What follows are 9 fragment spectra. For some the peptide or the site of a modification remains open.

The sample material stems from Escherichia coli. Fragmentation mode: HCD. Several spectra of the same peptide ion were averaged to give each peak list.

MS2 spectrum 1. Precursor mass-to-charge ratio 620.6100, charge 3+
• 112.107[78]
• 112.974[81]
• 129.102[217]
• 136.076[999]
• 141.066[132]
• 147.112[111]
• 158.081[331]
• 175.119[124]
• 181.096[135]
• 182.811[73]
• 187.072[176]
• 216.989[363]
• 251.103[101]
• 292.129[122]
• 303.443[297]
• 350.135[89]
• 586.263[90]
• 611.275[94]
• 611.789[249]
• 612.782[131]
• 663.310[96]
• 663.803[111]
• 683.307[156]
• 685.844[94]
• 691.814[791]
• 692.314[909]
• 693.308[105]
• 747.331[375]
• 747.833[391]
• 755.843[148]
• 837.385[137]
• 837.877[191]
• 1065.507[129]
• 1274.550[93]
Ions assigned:
- y1-H2O, 129.102
- immonium Y, 136.076
- y1, 147.112
- b2, 187.072
- int(YQ), 292.129
- b3, 350.135
- y10-NH3^2, 611.275
- y11^2, 663.310
- y11^2 M+1, 663.803
- y12-NH3^2, 683.307
- y12^2, 691.814
- y12^2 M+1, 692.314
- y13-NH3^2, 747.331
- y13-NH3^2 M+1, 747.833
- y13^2, 755.843
- y14^2, 837.385
- y14^2 M+1, 837.877
Assignment: ADYQGSQEQSRYNGEK - high, 90%
Bond coverage: 5 of 15

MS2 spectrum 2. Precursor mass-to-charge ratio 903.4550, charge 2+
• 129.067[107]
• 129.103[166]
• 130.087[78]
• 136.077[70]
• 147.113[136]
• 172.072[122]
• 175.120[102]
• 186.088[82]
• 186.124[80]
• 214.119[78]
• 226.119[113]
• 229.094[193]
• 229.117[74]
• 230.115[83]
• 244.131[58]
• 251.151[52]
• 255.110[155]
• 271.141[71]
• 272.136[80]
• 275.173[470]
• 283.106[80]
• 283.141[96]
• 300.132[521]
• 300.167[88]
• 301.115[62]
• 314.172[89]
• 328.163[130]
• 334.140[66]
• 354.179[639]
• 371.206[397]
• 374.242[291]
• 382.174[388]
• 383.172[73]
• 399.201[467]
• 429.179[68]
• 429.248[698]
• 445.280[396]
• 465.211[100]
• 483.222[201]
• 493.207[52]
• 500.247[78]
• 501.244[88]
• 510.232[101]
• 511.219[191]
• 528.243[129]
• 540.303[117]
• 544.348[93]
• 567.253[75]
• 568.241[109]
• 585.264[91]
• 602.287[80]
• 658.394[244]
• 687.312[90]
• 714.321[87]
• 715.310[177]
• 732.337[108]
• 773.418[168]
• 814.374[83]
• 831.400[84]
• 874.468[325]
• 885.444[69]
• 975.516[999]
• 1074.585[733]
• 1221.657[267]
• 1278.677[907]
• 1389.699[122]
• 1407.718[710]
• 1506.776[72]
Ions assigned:
- b2, 129.067
- y1-H2O, 129.103
- y1-NH3, 130.087
- y1, 147.113
- int(GN), 172.072
- b3, 186.088
- int(NV-CO), 186.124
- int(NV), 214.119
- int(GGN), 229.094
- int(VE), 229.117
- int(GNV), 271.141
- a4, 272.136
- y3, 275.173
- b4-NH3, 283.106
- b4, 300.132
- int(GGNV), 328.163
- int(EGF), 334.140
- a5, 371.206
- y4, 374.242
- b5-NH3, 382.174
- b5-NH3 M+1, 383.172
- b5, 399.201
- y5, 445.280
- a6, 500.247
- b6-H2O, 510.232
- b6-NH3, 511.219
- b6, 528.243
- y6, 544.348
- b7-H2O, 567.253
- b7-NH3, 568.241
- b7, 585.264
- y7, 658.394
- b8-H2O, 714.321
- b8-NH3, 715.310
- b8, 732.337
- y8, 773.418
- b9-NH3, 814.374
- b9, 831.400
- y9, 874.468
- y10, 975.516
- y11, 1074.585
- y12, 1221.657
- y13, 1278.677
- y14-H2O, 1389.699
- y14, 1407.718
- y15, 1506.776
Assignment: AGGNVEGFVTTDNVAVGAK - very high, 99%
Bond coverage: 16 of 18

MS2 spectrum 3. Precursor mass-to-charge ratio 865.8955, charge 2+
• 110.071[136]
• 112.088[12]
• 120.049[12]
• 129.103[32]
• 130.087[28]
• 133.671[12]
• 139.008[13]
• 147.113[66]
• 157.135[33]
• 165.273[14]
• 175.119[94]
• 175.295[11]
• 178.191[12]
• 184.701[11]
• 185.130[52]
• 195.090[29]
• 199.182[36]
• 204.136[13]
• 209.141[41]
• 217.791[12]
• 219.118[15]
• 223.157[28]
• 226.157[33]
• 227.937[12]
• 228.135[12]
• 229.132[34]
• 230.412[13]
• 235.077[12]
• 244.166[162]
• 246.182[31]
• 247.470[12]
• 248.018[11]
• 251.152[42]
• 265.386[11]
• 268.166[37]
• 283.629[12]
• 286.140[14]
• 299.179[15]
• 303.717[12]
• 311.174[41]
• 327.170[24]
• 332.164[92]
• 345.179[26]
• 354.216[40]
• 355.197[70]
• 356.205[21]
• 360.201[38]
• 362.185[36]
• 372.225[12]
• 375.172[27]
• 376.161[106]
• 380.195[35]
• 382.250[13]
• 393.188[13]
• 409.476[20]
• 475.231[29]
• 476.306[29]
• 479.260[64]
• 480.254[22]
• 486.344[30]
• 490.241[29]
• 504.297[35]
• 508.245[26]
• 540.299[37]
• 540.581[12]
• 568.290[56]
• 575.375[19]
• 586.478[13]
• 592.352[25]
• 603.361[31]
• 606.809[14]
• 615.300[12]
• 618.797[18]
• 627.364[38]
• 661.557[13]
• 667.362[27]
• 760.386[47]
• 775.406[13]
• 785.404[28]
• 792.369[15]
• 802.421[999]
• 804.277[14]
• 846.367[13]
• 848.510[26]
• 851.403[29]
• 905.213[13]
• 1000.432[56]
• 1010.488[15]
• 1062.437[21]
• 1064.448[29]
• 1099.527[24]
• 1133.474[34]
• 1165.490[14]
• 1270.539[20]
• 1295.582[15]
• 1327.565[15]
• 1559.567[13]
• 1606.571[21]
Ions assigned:
- immonium H, 110.071
- y1-H2O, 129.103
- y1-NH3, 130.087
- y1, 147.113
- a2, 157.135
- b2, 185.130
- y2-H2O, 226.157
- y2, 244.166
- b3-CH4SO, 268.166
- b3, 332.164
- y3-H2O, 354.216
- y3-NH3, 355.197
- y3-NH3 M+1, 356.205
- int(LM(+15.99)V), 360.201
- y3, 372.225
- b5-CH4SO, 504.297
- a5, 540.299
- b5, 568.290
- b6-CH4SO, 603.361
- b6, 667.362
- y10-CH4SO, 1000.432
- b10, 1010.488
- y10, 1064.448
- b13-CH4SO, 1295.582
Assignment: ALM(+15.99)VHVGGDNM(+15.99)SDQPK - very high, 99%
Bond coverage: 8 of 15
Organism: Escherichia coli

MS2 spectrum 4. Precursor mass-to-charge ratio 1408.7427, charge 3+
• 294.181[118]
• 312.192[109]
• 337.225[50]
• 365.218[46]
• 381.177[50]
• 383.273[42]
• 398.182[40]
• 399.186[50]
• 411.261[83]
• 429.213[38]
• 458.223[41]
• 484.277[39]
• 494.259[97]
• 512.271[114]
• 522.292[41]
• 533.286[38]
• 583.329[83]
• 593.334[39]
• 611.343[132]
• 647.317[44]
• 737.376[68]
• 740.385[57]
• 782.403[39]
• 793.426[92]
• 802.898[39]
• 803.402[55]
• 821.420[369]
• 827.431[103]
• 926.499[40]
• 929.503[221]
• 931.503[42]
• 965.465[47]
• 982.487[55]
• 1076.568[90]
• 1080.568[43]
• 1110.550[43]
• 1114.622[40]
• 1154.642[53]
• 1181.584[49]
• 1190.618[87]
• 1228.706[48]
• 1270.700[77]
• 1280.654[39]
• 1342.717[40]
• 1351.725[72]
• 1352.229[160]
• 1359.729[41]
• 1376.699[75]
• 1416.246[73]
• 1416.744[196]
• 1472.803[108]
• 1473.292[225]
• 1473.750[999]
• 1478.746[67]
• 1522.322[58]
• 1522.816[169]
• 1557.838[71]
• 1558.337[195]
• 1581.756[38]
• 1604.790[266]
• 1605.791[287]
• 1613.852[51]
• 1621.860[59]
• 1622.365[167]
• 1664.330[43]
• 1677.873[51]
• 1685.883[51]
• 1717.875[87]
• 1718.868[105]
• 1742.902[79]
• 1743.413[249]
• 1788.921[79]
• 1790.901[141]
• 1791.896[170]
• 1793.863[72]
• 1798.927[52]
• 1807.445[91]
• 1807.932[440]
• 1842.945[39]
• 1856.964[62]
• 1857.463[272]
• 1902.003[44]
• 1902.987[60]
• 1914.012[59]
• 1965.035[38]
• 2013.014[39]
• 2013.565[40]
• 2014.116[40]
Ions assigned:
- int(PTL-H2O), 294.181
- int(PTL), 312.192
- b4-H2O, 381.177
- int(PWN), 398.182
- b4, 399.186
- int(PTLV), 411.261
- a5, 484.277
- b5-H2O, 494.259
- b5, 512.271
- y4, 533.286
- b6-H2O, 593.334
- b6, 611.343
- y11^2, 737.376
- b7, 740.385
- y12^2, 802.898
- y12^2 M+1, 803.402
- y7, 929.503
- b9-NH3, 965.465
- b9, 982.487
- y8, 1076.568
- b10, 1110.550
- b11, 1181.584
- y9, 1190.618
- b12, 1280.654
- y22-H2O^2, 1342.717
- y22^2, 1351.725
- y22^2 M+1, 1352.229
- y10, 1376.699
- y23^2, 1416.246
- y23^2 M+1, 1416.744
- y24^2, 1472.803
- y24^2 M+1, 1473.292
- y11, 1473.750
- y25^2, 1522.322
- y25^2 M+1, 1522.816
- y26^2, 1557.838
- y26^2 M+1, 1558.337
- y12, 1604.790
- y12 M+1, 1605.791
- y27^2, 1621.860
- y27^2 M+1, 1622.365
- y13, 1717.875
- y13 M+1, 1718.868
- y29^2, 1742.902
- y29^2 M+1, 1743.413
- y14, 1788.921
- y30-NH3^2, 1798.927
- y30^2, 1807.445
- y31^2, 1856.964
- y15, 1902.003
- y15 M+1, 1902.987
Assignment: AEPTLVENQQAVIEYRPLGTILAIMPWNFPLWQVMR - very high, 99%
Bond coverage: 20 of 35
Organism: Escherichia coli

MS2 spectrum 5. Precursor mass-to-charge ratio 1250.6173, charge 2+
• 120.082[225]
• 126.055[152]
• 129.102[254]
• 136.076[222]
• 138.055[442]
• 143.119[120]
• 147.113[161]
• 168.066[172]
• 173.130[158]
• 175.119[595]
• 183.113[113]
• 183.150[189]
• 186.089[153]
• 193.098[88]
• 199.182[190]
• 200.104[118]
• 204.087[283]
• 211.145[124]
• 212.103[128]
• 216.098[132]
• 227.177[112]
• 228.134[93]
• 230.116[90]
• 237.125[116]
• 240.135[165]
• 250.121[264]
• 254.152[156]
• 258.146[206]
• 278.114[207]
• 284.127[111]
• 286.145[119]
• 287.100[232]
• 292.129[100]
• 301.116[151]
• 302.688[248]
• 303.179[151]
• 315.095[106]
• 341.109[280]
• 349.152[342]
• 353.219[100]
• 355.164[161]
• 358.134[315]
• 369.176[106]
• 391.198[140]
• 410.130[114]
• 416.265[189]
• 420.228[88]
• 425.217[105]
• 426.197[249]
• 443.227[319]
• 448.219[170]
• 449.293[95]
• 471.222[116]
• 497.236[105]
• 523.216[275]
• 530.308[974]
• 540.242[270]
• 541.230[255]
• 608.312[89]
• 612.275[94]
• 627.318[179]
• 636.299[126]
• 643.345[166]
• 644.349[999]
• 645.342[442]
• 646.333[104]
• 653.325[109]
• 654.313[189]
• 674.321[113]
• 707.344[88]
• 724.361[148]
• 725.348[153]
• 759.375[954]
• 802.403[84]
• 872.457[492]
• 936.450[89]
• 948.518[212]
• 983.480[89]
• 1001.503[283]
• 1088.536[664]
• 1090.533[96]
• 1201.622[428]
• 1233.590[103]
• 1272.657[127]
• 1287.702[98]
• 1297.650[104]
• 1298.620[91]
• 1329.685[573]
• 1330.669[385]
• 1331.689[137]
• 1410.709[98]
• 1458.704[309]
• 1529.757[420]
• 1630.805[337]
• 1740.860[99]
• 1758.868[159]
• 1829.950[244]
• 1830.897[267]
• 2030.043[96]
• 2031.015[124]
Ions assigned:
- y1, 175.119
- b2, 186.089
- int(AQ), 200.104
- int(QT-H2O), 212.103
- int(NL), 228.134
- int(QT), 230.116
- int(GIS-H2O), 240.135
- int(GIS), 258.146
- int(DGI), 286.145
- int(NDG), 287.100
- b3, 301.116
- y2, 303.179
- b4-NH3, 341.109
- b4, 358.134
- y3, 416.265
- a5, 443.227
- b5, 471.222
- y4, 530.308
- b6-H2O, 540.242
- b6-NH3, 541.230
- y5-NH3, 627.318
- y5, 644.349
- y5 M+1, 645.342
- b7-H2O, 653.325
- b7-NH3, 654.313
- b8-H2O, 724.361
- b8-NH3, 725.348
- y6, 759.375
- y7, 872.457
- y8-H2O, 983.480
- y8, 1001.503
- y9, 1088.536
- y10, 1201.622
- y11, 1272.657
- y12, 1329.685
- y12 M+1, 1330.669
- y12 M+2, 1331.689
- y13, 1458.704
- y14, 1529.757
- y15, 1630.805
- y16-H2O, 1740.860
- y16, 1758.868
- y19, 2030.043
- y19 M+1, 2031.015
Assignment: ANDGISLAQTAEGALSEIN(+0.98)NNLQR - moderate, 70%; ANDGISLAQTAEGALSEINN(+0.98)NLQR - very low, 25%
The fragments leave the site open.

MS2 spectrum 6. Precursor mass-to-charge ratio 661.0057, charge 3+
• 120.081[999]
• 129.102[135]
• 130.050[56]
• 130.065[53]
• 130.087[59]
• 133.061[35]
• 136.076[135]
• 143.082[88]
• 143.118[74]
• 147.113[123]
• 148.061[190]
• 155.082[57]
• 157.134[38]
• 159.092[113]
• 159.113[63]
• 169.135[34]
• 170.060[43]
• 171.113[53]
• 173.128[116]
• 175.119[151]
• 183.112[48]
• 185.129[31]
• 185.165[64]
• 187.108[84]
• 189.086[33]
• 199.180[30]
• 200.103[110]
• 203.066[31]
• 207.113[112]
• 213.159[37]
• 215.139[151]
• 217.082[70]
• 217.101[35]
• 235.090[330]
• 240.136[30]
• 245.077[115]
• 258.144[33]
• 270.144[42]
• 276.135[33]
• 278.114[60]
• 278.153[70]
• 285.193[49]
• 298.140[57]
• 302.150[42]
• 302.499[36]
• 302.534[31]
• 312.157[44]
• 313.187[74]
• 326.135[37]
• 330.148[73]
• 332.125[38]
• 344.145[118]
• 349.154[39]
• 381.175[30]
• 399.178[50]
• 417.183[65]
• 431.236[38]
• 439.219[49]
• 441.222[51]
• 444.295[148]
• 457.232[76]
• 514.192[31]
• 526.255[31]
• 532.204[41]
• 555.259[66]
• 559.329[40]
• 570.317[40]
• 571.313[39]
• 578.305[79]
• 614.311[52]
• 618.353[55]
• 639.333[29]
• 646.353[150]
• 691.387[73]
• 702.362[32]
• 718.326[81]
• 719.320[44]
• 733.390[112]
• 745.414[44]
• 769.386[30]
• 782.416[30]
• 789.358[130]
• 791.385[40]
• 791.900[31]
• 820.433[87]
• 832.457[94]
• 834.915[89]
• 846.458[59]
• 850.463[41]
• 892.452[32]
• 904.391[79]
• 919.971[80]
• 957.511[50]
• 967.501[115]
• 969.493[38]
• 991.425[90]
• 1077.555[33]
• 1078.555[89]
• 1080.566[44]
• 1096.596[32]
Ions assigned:
- immonium F, 120.081
- b2, 143.082
- y1, 175.119
- b3, 200.103
- int(GLS-H2O), 240.136
- int(GLS), 258.144
- a4, 285.193
- b4, 313.187
- y3, 431.236
- y4, 578.305
- y5, 691.387
- b13^2, 702.362
- y6, 820.433
- y13^2, 834.915
- y15^2, 919.971
- y7, 967.501
Assignment: AAGLSLEEDKFELFQQR - very high, 99%
Bond coverage: 9 of 16

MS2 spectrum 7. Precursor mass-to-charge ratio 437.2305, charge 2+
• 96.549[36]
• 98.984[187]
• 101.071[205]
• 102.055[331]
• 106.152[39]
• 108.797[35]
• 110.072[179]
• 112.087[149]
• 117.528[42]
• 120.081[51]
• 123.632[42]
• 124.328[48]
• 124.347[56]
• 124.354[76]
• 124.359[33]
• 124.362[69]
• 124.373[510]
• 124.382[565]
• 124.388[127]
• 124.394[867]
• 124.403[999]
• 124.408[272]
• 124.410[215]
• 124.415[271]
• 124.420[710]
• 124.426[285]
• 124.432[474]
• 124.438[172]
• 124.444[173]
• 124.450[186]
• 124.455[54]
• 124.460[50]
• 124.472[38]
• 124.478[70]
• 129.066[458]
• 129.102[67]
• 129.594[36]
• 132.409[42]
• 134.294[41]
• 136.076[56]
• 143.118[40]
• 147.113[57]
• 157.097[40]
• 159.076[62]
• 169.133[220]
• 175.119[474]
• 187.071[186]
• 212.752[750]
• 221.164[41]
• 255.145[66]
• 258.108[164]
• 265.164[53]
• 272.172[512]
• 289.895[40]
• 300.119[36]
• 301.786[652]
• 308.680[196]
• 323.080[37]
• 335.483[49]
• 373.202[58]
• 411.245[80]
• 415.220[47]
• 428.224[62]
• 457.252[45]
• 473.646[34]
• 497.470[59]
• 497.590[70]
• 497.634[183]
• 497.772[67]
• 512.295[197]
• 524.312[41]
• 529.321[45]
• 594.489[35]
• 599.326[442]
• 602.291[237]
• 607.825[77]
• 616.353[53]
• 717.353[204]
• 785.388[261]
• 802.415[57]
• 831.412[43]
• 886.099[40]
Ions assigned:
- a2, 101.071
- immonium E, 102.055
- immonium R-NH3, 112.087
- b2, 129.066
- y1, 175.119
- y2-NH3, 255.145
- b3, 258.108
- y4^2, 265.164
- y2, 272.172
- y5^2, 308.680
- y6^2, 373.202
- y3-NH3, 411.245
- p-H2O^2, 428.224
- y4-NH3, 512.295
- y4, 529.321
- y5-NH3, 599.326
- b6, 602.291
- y5, 616.353
- y7-NH3, 785.388
- y7, 802.415
Assignment: AGESTRPR - very high, 99%
Bond coverage: 6 of 7
Organism: Escherichia coli

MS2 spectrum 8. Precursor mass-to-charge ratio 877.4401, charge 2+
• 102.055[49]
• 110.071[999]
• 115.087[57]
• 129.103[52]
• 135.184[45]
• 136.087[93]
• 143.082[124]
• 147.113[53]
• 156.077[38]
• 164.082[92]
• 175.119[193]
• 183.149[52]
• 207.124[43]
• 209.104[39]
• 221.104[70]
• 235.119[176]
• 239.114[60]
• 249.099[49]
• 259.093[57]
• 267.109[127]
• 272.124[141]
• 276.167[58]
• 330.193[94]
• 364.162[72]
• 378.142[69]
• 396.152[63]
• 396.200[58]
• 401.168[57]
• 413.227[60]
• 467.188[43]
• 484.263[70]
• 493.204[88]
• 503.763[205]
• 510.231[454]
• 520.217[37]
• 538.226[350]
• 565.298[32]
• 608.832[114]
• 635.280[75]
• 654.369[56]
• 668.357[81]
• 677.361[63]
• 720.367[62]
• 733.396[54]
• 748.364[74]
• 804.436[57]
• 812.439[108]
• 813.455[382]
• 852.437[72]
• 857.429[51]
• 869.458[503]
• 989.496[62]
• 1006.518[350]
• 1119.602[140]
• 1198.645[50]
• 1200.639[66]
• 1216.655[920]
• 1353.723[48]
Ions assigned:
- immonium E, 102.055
- immonium H, 110.071
- a2, 115.087
- b2, 143.082
- y1, 175.119
- int(HP-CO), 207.124
- int(AH), 209.104
- int(HT-H2O), 221.104
- int(HP), 235.119
- int(HT), 239.114
- int(EH-H2O), 249.099
- int(EE), 259.093
- int(EH), 267.109
- b3, 272.124
- y2, 276.167
- int(EHP), 364.162
- int(EEH-H2O), 378.142
- int(EEH), 396.152
- y3-NH3, 396.200
- b4, 401.168
- y3, 413.227
- int(AEEH), 467.188
- y4, 484.263
- int(EEHP), 493.204
- y10^2, 503.763
- a5, 510.231
- b5-H2O, 520.217
- b5, 538.226
- y12^2, 608.832
- b6, 635.280
- y6, 654.369
- y13-H2O^2, 668.357
- y13^2, 677.361
- a7, 720.367
- b7, 748.364
- y8, 812.439
- y9-NH3, 852.437
- y9, 869.458
- y10-NH3, 989.496
- y10, 1006.518
- y11, 1119.602
- y12-H2O, 1198.645
- y12, 1216.655
- y13, 1353.723
Assignment: AAEEHPLHGGTGIAHTR - very high, 99%
Bond coverage: 13 of 16
Organism: Escherichia coli

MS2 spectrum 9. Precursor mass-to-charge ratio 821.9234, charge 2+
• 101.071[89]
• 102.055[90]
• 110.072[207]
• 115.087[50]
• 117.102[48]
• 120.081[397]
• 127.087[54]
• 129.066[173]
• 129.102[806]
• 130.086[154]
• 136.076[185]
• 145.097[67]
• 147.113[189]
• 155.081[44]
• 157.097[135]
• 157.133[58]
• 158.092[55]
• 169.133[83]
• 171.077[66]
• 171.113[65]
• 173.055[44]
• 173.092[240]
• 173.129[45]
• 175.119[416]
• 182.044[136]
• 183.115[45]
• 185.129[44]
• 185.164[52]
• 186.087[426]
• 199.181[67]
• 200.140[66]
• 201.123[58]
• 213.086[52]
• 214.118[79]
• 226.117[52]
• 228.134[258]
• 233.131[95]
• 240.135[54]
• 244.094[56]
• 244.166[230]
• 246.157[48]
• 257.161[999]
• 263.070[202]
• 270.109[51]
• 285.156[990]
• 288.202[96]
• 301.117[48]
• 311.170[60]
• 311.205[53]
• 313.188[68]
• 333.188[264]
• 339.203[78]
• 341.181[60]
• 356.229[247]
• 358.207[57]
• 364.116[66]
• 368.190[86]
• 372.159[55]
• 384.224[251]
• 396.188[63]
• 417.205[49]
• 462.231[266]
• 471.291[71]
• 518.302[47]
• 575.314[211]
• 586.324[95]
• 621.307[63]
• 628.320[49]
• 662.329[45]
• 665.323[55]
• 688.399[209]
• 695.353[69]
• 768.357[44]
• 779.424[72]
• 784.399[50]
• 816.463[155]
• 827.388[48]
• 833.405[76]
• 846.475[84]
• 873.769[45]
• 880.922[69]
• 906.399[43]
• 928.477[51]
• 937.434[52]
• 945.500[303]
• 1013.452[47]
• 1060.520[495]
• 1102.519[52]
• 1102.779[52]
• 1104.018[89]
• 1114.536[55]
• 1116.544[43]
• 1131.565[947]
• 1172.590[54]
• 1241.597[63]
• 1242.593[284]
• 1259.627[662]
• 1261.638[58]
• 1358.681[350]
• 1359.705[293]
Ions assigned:
- a2, 101.071
- immonium E, 102.055
- b2, 129.066
- int(GV-CO), 129.102
- int(GV), 157.097
- a3, 158.092
- y1, 175.119
- b3, 186.087
- int(VQ-CO), 200.140
- int(GGV), 214.118
- int(VQ), 228.134
- y2, 246.157
- a4, 257.161
- b4, 285.156
- int(GGVV), 313.188
- y3, 333.188
- a5, 356.229
- b5, 384.224
- y4, 462.231
- y5, 575.314
- y11-H2O^2, 621.307
- y6, 688.399
- y7, 816.463
- b9, 827.388
- y8-NH3, 928.477
- b10-H2O, 937.434
- y8, 945.500
- y9, 1060.520
- y10-NH3, 1114.536
- y10, 1131.565
- y11-NH3, 1242.593
- y11, 1259.627
- y12, 1358.681
- y12 M+1, 1359.705
Assignment: AGGVVQADEQLLESAR - very high, 99%
Bond coverage: 14 of 15
Organism: Escherichia coli